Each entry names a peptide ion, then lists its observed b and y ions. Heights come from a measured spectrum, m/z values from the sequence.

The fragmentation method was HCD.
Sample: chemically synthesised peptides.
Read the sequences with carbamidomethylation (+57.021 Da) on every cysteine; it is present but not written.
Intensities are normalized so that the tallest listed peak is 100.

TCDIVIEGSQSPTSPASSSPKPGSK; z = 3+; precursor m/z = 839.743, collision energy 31
147.113 15 (y1),
234.145 9 (y2),
262.086 40 (b2),
377.113 100 (b3),
388.219 59 (y4),
490.197 45 (b4),
521.780 14 (y11 2+),
565.296 13 (y12 2+),
589.265 22 (b5),
613.367 25 (y6),
664.346 31 (y14 2+),
700.399 11 (y7),
702.349 11 (b6),
707.862 8 (y15 2+),
787.431 8 (y8),
815.408 7 (y17 2+),
831.392 21 (b7),
843.918 8 (y18 2+),
874.463 21 (y9),
908.440 15 (y19 2+),
945.500 8 (y10),
964.982 27 (y20 2+),
1014.516 16 (y21 2+),
1042.553 67 (y11),
1128.571 6 (y23 2+),
1129.585 26 (y12),
1327.685 67 (y14),
1414.717 18 (y15)

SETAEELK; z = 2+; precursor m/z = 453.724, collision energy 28
147.113 9 (y1),
217.082 46 (b2),
260.197 14 (y2),
295.163 1 (y5 2+),
318.130 5 (b3),
345.687 4 (y6 2+),
389.239 6 (y3),
518.282 12 (y4),
589.319 23 (y5),
690.367 100 (y6),
819.409 3 (y7)

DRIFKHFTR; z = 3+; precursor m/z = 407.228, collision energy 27
175.119 9 (y1),
212.121 1 (y3 2+),
272.135 9 (b2),
276.167 18 (y2),
280.651 100 (y4 2+),
330.695 1 (b5 2+),
344.698 2 (y5 2+),
385.219 23 (b3),
399.224 8 (b6 2+),
418.232 2 (y6 2+),
423.235 95 (y3),
472.759 4 (b7 2+),
474.774 3 (y7 2+),
523.283 1 (b8 2+),
532.288 23 (b4),
560.294 41 (y4),
660.383 43 (b5),
688.389 2 (y5),
797.442 1 (b6),
835.457 1 (y6)